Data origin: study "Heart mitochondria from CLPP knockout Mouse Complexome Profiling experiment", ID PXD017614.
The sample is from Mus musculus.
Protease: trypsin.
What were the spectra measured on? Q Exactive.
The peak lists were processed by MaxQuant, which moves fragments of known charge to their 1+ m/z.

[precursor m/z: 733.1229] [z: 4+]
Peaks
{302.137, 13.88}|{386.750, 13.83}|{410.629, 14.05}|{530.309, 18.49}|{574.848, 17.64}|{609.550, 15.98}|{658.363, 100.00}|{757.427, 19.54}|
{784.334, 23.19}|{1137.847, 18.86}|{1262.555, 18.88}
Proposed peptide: VSDAISTQYPVVDHEFDAVVVGAGGAGLR (0.60)
Neutral mass: 2928.462 Da
Fragment ions:
302.137 → b3
530.309 → y6
658.363 → y8
757.427 → y9